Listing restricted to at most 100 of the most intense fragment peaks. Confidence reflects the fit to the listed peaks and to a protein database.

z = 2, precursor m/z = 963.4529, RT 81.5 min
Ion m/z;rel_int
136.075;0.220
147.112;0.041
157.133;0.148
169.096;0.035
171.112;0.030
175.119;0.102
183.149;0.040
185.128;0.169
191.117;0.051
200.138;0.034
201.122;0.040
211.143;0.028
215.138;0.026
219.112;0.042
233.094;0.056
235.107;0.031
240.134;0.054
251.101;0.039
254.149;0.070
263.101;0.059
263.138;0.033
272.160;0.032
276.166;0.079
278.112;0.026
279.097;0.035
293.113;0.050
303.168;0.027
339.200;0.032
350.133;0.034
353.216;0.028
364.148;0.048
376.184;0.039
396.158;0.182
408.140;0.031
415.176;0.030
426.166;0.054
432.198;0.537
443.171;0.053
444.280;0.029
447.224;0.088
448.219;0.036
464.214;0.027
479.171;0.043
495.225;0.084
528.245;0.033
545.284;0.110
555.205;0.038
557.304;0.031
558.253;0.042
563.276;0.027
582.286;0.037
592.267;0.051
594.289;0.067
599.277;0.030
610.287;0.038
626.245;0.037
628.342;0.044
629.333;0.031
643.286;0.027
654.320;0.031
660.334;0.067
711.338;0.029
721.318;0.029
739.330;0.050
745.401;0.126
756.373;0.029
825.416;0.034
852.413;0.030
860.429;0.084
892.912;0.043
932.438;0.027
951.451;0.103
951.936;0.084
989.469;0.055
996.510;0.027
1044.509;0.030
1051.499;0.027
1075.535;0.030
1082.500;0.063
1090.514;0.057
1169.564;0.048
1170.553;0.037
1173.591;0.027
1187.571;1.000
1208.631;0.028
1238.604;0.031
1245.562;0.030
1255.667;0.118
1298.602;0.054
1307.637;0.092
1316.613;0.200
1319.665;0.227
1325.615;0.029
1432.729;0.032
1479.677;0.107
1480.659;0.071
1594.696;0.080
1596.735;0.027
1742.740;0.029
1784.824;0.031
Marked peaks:
- 136.08: imm. Y
- 157.13: a2
- 175.12: y1
- 183.15: int LP-CO
- 185.13: b2
- 201.12: int SL
- 211.14: int LP
- 235.11: int FD-CO
- 251.10: int DY-CO
- 263.10: int FD
- 279.10: int DY
- 293.11: int YE
- 376.18: int LFD
- 408.14: int DYE
- 415.18: y3-NH3
- 426.17: int FDY
- 432.20: y3
- 447.22: b4
- 545.28: y4
- 555.21: int FDYE
- 594.29: y10 2+
- 610.29: b5
- 711.34: a6
- 721.32: b6-H2O
- 739.33: b6
- 745.40: y6
- 860.43: y7
- 989.47: y8
- 1090.51: y9
- 1169.56: y10-H2O
- 1170.55: y10-NH3
- 1187.57: y10
- 1298.60: y11-H2O
- 1316.61: y11
- 1479.68: y12
- 1594.70: y13
Candidate peptides:
1) ALFDYEPTEDSLLPC(+57.02)R: 99%
Mods: carbamidomethylation on C15 | Chemical formula: C85H128N20O29S | Monoisotopic mass: 1924.8877 Da | Precursor error: +1.9 ppm | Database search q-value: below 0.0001 | Precursor neutral mass: 1924.891 Da

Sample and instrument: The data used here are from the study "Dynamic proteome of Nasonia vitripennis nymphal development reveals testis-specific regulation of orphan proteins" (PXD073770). The biological source of the sample is Nasonia vitripennis. Protease: trypsin. MS used: Q Exactive HF.